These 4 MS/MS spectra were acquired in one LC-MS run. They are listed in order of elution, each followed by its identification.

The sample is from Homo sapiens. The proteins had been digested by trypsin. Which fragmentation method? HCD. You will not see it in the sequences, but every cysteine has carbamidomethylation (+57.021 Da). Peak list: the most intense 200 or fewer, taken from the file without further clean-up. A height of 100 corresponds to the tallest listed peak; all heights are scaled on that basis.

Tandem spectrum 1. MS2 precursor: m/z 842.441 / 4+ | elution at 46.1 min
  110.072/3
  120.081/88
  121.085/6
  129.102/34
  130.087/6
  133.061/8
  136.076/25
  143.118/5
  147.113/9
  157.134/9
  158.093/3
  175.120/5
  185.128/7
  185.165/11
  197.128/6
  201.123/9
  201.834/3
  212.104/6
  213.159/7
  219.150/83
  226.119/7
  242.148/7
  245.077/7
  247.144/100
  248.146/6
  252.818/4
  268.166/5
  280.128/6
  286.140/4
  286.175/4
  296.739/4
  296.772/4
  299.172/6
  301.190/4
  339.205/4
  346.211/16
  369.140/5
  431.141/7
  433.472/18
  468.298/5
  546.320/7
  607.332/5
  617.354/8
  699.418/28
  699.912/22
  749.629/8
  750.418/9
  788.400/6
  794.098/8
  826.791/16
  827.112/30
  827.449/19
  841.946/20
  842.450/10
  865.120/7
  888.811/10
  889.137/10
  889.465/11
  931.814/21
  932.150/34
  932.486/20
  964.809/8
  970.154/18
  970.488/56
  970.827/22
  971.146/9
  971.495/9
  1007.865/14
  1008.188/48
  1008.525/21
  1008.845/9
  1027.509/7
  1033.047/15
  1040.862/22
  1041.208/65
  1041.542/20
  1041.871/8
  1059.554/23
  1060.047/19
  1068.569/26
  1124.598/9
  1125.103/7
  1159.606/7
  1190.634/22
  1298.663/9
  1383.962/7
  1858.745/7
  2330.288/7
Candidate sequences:
- VFVLDEADVMIATQGHQDQSIRIQRMLPR, fairly high
Chemical formula: C145H240N44O44S2
Share of listed intensity explained: 51%
Neutral mass: 3365.735 Da
Marked peaks:
110.072: immonium H
120.081: immonium F
121.085: immonium F 13C
157.134: internal IA-CO
158.093: y1-NH3
175.120: y1
185.128: internal IA
185.165: internal VL-CO
201.123: internal SI
213.159: internal VL
219.150: a2
242.148: internal IQ
245.077: internal DE
247.144: b2
248.146: b2 13C
268.166: internal IAT-H2O
286.140: internal ADV
286.175: internal IAT
346.211: b3
431.141: internal DEAD
699.418: y11++
826.791: y21+++
865.120: y22+++
888.811: y23+++
931.814: y24+++
932.150: y24+++ 13C
932.486: y24+++ 13C2
970.154: y25+++
970.488: b9-H2O
971.495: b9-H2O 13C
1007.865: y26+++
1040.862: y27+++
1059.554: y18-NH3++
1060.047: y18-NH3++ 13C
1124.598: y19++
1125.103: y19++ 13C

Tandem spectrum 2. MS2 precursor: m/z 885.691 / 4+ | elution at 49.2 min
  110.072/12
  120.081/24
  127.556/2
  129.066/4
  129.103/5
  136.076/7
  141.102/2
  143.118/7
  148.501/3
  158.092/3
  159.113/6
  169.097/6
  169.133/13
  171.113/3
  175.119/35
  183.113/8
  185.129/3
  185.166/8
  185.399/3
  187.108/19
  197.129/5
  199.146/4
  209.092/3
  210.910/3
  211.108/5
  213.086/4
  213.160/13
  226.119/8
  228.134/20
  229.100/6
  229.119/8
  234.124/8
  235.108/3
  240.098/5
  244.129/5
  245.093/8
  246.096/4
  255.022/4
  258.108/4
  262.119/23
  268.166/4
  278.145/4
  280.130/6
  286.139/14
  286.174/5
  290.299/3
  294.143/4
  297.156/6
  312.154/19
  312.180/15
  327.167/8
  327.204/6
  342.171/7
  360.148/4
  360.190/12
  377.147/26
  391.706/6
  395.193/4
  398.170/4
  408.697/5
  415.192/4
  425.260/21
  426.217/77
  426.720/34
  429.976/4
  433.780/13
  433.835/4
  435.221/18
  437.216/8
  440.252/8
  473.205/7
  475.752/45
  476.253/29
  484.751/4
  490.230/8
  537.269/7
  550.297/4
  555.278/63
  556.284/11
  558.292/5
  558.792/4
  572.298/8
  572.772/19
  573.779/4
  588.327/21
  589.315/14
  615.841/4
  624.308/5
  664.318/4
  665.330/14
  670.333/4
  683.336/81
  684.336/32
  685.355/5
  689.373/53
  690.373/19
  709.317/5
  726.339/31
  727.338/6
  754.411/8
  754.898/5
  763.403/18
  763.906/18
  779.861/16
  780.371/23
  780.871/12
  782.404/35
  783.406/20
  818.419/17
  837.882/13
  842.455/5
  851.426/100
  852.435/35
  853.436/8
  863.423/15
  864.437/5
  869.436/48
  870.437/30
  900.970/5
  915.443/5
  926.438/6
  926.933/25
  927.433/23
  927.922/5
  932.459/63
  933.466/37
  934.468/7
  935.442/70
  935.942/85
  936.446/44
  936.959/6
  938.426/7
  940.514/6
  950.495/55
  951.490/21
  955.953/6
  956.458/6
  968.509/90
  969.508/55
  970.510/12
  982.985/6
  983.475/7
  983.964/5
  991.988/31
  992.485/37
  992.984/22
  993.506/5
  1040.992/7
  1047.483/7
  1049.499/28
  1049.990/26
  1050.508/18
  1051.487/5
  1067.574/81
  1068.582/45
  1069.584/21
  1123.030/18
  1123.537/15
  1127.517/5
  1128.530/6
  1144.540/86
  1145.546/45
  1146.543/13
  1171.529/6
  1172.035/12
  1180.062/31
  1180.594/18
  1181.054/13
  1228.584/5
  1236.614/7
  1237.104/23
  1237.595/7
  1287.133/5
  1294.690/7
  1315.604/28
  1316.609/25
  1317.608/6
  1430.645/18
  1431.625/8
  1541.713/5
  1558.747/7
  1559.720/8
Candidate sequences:
- [Acetyl]-GIDVEQVSVVINFDLPVDKDGNPDNETYLHR, high
Chemical formula: C155H239N41O54
Share of listed intensity explained: 41%
Neutral mass: 3538.735 Da
Marked peaks:
110.072: immonium H
120.081: immonium F
136.076: immonium Y
158.092: y1-NH3
175.119: y1
185.129: a2
312.154: internal PVD
312.180: y2
327.204: internal VIN
377.147: internal NFD
415.192: internal KDGN
425.260: y3
440.252: internal PVDK
490.230: internal INFD
555.278: internal PVDKD
556.284: internal PVDKD 13C
572.772: y9++
588.327: y4
689.373: y5
690.373: y5 13C
779.861: y13++
818.419: y6
915.443: y7-NH3
926.438: y16-H2O++
926.933: y16-NH3++
927.433: y16-NH3++ 13C
932.459: y7
933.466: y7 13C
934.468: y7 13C2
935.442: y16++
935.942: y16++ 13C
936.446: y16++ 13C2
982.985: y17-H2O++
983.475: y17-NH3++
991.988: y17++
992.485: y17++ 13C
992.984: y17++ 13C2
1040.992: y18-NH3++
1047.483: y8
1049.499: y18++
1123.030: y19++
1123.537: y19++ 13C
1127.517: y9-NH3
1128.530: y9-NH3 13C
1144.540: y9
1145.546: y9 13C
1146.543: y9 13C2
1171.529: y20-NH3++
1172.035: y20-NH3++ 13C
1180.062: y20++
1236.614: y21++
1315.604: y11
1316.609: y11 13C
1317.608: y11 13C2
1430.645: y12
1541.713: y13-NH3
1558.747: y13

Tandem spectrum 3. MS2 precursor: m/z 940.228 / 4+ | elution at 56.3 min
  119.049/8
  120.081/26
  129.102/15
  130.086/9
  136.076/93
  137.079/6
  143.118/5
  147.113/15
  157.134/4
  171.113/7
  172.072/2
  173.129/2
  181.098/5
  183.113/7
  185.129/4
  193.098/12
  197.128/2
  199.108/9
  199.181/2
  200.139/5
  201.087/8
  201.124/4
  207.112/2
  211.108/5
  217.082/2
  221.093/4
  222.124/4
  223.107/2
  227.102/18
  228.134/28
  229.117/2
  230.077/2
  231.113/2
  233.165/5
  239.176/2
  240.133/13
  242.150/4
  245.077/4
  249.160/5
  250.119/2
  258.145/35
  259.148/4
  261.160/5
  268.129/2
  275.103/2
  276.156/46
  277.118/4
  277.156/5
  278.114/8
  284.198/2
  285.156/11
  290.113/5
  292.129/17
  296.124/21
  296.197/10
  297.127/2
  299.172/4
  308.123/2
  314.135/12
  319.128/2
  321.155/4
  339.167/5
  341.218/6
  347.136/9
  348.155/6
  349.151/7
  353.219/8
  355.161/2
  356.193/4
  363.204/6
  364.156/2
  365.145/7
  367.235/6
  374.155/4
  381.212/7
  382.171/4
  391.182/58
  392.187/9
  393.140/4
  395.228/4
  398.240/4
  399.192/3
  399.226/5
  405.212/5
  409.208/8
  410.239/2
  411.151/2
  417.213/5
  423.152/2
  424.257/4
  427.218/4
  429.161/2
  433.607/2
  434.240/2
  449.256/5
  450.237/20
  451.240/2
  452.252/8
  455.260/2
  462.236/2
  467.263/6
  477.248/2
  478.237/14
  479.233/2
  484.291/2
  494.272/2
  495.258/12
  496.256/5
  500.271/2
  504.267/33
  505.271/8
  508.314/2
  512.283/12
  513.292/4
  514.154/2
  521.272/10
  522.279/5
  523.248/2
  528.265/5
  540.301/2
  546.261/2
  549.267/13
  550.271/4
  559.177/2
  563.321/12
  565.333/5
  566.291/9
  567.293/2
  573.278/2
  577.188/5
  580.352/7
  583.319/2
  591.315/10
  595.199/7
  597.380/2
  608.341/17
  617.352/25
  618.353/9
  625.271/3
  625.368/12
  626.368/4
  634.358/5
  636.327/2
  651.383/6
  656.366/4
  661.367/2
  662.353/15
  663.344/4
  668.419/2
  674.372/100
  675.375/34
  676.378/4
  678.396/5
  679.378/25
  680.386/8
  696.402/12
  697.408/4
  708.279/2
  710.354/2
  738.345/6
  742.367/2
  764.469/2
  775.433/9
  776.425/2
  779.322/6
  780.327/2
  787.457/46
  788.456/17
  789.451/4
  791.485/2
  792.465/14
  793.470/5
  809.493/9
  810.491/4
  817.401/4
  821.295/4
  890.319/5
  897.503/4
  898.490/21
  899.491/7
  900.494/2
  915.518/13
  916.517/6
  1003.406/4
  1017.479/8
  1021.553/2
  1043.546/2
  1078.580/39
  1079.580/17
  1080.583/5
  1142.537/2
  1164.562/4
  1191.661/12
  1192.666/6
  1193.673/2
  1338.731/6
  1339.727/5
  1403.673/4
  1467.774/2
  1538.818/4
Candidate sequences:
- INLNGIAIGDGYSDPESIIGGYAEFLYQIGLLDEK, high
Chemical formula: C171H261N39O56
Share of listed intensity explained: 73%
Neutral mass: 3756.883 Da
Marked peaks:
120.081: immonium F
129.102: y1-H2O
130.086: y1-NH3
136.076: immonium Y
137.079: immonium Y 13C
143.118: internal GI-CO
147.113: y1
157.134: internal IA-CO
171.113: internal GI
172.072: internal NG
173.129: internal SI-CO
183.113: internal SI-H2O
185.129: internal IA
193.098: internal GY-CO
199.108: internal PE-CO
200.139: a2
201.087: internal AE
201.124: internal SI
211.108: b2-NH3
217.082: internal ES
221.093: internal GY
227.102: internal PE
228.134: b2
229.117: internal LD
230.077: internal GDG
233.165: internal FL-CO
242.150: internal QI
245.077: internal DE
249.160: internal LY-CO
258.145: y2-H2O
259.148: y2-H2O 13C
261.160: internal FL
276.156: y2
277.118: internal EF
277.156: internal LY
278.114: internal GGY
284.198: internal IIG
285.156: internal LNG
290.113: internal GYS-H2O
292.129: internal YQ
296.124: internal PES-H2O
297.127: internal PES-H2O 13C
299.172: internal QIG
308.123: internal GYS
314.135: internal PES
341.218: b3
348.155: internal AEF
349.151: internal GGYA
356.193: internal NGIA
374.155: y3-NH3
391.182: y3
392.187: y3 13C
393.140: internal GDGY
398.240: internal LNGI
399.226: internal GLLD
405.212: internal LYQ
423.152: internal DGYS
427.218: internal PESI
429.161: internal SDPE
449.256: y8-H2O++
455.260: b4
462.236: internal YQIG
484.291: a5
494.272: b5-H2O
495.258: b5-NH3
504.267: y4
505.271: y4 13C
512.283: b5
540.301: internal PESII
608.341: b6-NH3
617.352: y5
618.353: y5 13C
625.368: b6
626.368: b6 13C
656.366: y6-H2O
674.372: y6
675.375: y6 13C
676.378: y6 13C2
678.396: b7-H2O
679.378: b7-NH3
680.386: b7-NH3 13C
696.402: b7
697.408: b7 13C
787.457: y7
788.456: y7 13C
791.485: b8-H2O
792.465: b8-NH3
793.470: b8-NH3 13C
809.493: b8
810.491: b8 13C
897.503: y8-H2O
898.490: y8-NH3
899.491: y8-NH3 13C
900.494: y8-NH3 13C2
915.518: y8
916.517: y8 13C
1021.553: y18++
1078.580: y9
1079.580: y9 13C
1080.583: y9 13C2
1191.661: y10
1192.666: y10 13C
1193.673: y10 13C2
1338.731: y11
1339.727: y11 13C
1403.673: b14
1467.774: y12
1538.818: y13

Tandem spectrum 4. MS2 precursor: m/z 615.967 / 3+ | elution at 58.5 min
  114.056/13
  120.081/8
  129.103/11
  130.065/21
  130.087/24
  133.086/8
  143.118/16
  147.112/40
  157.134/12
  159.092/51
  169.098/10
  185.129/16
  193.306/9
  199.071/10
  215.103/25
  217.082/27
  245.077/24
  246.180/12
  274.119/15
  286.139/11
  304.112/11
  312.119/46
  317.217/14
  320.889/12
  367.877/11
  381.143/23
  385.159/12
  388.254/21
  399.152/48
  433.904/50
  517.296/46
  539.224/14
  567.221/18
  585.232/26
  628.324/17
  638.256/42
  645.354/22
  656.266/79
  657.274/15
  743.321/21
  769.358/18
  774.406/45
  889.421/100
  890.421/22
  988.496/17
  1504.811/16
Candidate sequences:
- [Acetyl]-ATDSWALAVDEQEAAVK, high
Chemical formula: C80H124N20O30
Share of listed intensity explained: 69%
Neutral mass: 1844.879 Da
Marked peaks:
114.056: b1
129.103: y1-H2O
130.087: y1-NH3
147.112: y1
157.134: internal AL-CO
159.092: immonium W
185.129: internal AL
199.071: internal TD-H2O
215.103: b2
217.082: internal TD
245.077: internal DE
246.180: y2
274.119: internal SW
286.139: internal AVD
304.112: internal TDS
312.119: b3-H2O
317.217: y3
388.254: y4
399.152: b4-H2O
517.296: y5
585.232: b5-H2O
628.324: y6-NH3
645.354: y6
656.266: b6-H2O
657.274: b6-H2O 13C
889.421: y8
890.421: y8 13C
988.496: y9